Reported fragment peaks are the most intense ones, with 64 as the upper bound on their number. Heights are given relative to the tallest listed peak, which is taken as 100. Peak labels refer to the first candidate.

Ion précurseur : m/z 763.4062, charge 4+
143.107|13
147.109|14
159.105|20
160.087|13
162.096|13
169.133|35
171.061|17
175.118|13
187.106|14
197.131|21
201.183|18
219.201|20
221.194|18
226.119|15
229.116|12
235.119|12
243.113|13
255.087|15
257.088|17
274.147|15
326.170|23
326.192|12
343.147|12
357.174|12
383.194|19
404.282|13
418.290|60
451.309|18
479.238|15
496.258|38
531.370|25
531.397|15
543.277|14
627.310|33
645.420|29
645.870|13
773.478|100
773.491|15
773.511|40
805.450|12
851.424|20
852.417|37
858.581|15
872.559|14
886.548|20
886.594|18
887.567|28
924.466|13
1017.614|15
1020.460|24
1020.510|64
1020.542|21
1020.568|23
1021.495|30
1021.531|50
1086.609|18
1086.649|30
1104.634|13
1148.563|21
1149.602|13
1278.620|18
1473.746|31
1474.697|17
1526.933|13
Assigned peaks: 175.118 y1, 496.258 y4, 627.310 y5, 852.417 y7, 1020.510 y9, 1148.563 y11, 1473.746 y14, 924.466 y18 2+, 418.290 b1, 645.420 b4, 773.478 b5, 1017.614 b7, 1104.634 b8, 479.238 y4-NH3, 1086.609 b8-H2O, 226.119 internal GAP, 326.170 internal PVE, 357.174 internal VEGA, 383.194 internal PVEG
Matches: {"(+304.21)-ILGGQLMSVSSSLPVEGAPAPQMPHSR": "99%"}
Molecular formula: C125[13C]7H220N37[15N]O40S2 | Calculated monoisotopic mass: 3049.5996 Da | Mass error: -1.3 ppm | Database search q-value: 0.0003 | From protein: 3'-5' exoribonuclease 1 (Eri1, Q7TMF2) | Observed mass: 3049.596 Da | Order not fixed by the main ion series: L2-G4, L6-M7, S10-L13, P14-E16, G17-A18, P19-A20, P21-Q22, P24-S26

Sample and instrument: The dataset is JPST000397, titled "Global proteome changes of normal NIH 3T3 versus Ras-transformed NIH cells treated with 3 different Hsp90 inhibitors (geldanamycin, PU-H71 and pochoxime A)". The sample under study is from Mus musculus. Sample details: material: cultured fibroblast cells; time: 24 h treatment; medium: DMEM with 10% fetal bovine serum; mixed in run: normal NIH-3T3 and Ras-transformed NIH-3T3 cells treated with vehicle (DMSO), geldanamycin, PU-H71 or pochoxime A. Proteins were digested with trypsin. MS/MS acquired on TripleTOF 5600.